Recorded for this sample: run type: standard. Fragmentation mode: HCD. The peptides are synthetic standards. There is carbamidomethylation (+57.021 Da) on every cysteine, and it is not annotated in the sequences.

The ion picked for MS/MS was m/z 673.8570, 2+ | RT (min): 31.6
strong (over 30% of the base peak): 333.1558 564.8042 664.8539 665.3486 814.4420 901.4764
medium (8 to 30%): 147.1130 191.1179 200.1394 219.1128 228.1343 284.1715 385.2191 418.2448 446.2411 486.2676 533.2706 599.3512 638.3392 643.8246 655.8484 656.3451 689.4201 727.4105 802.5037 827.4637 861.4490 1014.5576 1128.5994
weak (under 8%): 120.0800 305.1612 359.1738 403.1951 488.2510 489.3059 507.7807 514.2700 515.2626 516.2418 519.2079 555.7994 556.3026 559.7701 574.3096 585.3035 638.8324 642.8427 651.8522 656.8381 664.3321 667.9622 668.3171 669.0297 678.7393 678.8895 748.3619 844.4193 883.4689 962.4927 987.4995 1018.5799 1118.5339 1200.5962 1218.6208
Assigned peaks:
- 147.1130: y1
- 284.1715: y2
- 385.2191: y3
- 486.2676: y4
- 599.3512: y5
- 727.4105: y6
- 814.4420: y7
- 901.4764: y8
- 1014.5576: y9
- 507.7807: y9^2
- 1128.5994: y10
- 564.8042: y10^2
- 638.3392: y11^2
- 219.1128: b2
- 333.1558: b3
- 446.2411: b4
- 533.2706: b5
- 748.3619: b7
- 861.4490: b8
- 962.4927: b9
- 1200.5962: b11
- 883.4689: y8-H2O
- 555.7994: y10-H2O^2
- 515.2626: b5-H2O
- 516.2418: b5-NH3
- 844.4193: b8-NH3
- 191.1179: a2
- 305.1612: a3
- 418.2448: a4
- 664.8539: precursor-H2O^2
- 665.3486: precursor-NH3^2
- 200.1394: int. NL-CO
- 228.1343: int. NL
- 120.0800: immonium F
What it could be:
* AFNLSSQLTTHK	high, 99%
Monoisotopic mass: 1345.6990 Da
Explained intensity: 82%
Bond coverage: 11 of 11